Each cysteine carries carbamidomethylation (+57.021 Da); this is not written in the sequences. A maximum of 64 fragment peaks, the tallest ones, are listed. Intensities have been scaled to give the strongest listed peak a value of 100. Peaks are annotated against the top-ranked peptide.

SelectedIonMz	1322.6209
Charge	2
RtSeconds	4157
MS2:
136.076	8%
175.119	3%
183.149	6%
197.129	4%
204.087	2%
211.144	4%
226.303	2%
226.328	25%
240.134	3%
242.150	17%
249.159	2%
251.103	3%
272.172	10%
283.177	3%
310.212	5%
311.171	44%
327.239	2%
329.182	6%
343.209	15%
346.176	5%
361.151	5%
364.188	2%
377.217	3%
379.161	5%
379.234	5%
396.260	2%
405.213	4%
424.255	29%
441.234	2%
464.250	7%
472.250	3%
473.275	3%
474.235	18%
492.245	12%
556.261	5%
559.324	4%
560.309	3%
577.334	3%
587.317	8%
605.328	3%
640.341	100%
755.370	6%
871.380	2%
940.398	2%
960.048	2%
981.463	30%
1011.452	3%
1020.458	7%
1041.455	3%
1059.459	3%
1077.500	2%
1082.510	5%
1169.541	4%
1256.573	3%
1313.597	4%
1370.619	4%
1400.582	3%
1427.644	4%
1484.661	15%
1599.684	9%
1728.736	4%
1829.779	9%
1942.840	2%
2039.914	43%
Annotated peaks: 175.119 = y1, 272.172 = y2, 343.209 = y3, 472.250 = y4, 640.341 = y6, 755.370 = y7, 981.463 = y9, 1082.510 = y10, 1169.541 = y11, 1256.573 = y12, 1313.597 = y13, 1370.619 = y14, 1427.644 = y15, 1484.661 = y16, 1599.684 = y17, 1728.736 = y18, 1829.779 = y19, 2039.914 = y21, 1020.458 = y21++, 242.150 = b3, 405.213 = b4, 492.245 = b5, 605.328 = b6, 1011.452 = y21-H2O++, 474.235 = b5-H2O, 587.317 = b6-H2O, 377.217 = a4, 464.250 = a5, 577.334 = a6, 183.149 = internal IP-CO, 211.144 = internal IP, 251.103 = internal YS, 346.176 = internal IYS-H2O, 364.188 = internal IYS, 441.234 = internal PITE, 556.261 = internal PITED, 136.076 = Y immonium
Top hit: GAIYSIPITEDGGGGSSTPEDPAEAPR (99%)
Elemental formula: C112H174N30O44
Monoisotopic mass: 2643.2300 Da
Bond coverage: 21 of 26
Protein: Brevican core protein (Bcan, P55068)
Protein positions: 398-424
Measured neutral mass: 2643.227 Da
Residues the ladder does not order: G1-I3, P7-I8, P19-E20, P22-A23

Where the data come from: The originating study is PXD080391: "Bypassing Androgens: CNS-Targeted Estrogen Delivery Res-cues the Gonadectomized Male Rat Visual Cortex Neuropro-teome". Organism of origin: Rattus norvegicus. Conditions of this sample: strain: Brown Norway; material: visual cortex. Digestion enzyme: trypsin. The experiment used Orbitrap Exploris 480 as its mass spectrometer.